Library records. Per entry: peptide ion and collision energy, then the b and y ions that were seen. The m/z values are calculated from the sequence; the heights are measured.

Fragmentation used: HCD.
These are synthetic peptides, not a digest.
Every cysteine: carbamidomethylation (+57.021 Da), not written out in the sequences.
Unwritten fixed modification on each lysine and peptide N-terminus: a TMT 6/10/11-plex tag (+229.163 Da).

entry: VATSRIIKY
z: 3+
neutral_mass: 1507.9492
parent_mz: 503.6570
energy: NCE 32
mz: [1180.725,970.625,765.507,652.423,590.866,588.355,555.348,539.339,504.824,501.323,485.816,461.308,400.276,372.732,329.239,182.081]
abundance: [40,40,509,799,569,170,110,999,70,420,60,50,210,619,210,90]
ann: ["y8","b7","y4","y3","y8(2+)","b4","y7(2+)","y2","y6(2+)","b3","b7(2+)","y5(2+)","b2","b5(2+)","b1","y1"]

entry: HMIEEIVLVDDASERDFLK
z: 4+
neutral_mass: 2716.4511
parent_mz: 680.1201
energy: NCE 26
mz: [1194.668,1081.591,1054.060,1041.522,989.538,982.523,925.017,869.439,868.475,841.437,818.941,762.402,751.455,740.396,712.865,656.342,655.351,636.428,611.354,597.841,562.319,541.299,518.803,498.270,491.765,489.360,454.282,435.223,376.276,370.702,367.229,306.180,249.638]
abundance: [30,140,20,30,40,250,80,599,559,20,999,969,20,100,699,50,270,40,110,260,50,220,10,110,519,40,30,949,100,170,40,40,10]
ann: ["y8","b7","y16(2+)","b16(2+)","y15(2+)","b6","y14(2+)","b5","y13(2+)","b13(2+)","y12(2+)","b11(2+)","y4","b4","y10(2+)","b15(3+)","y9(2+)","y3","b3","b8(2+)","y7(2+)","b7(2+)","y6(2+)","b2","b6(2+)","y2","y5(2+)","b5(2+)","y1","b4(2+)","b1","b3(2+)","b2(2+)"]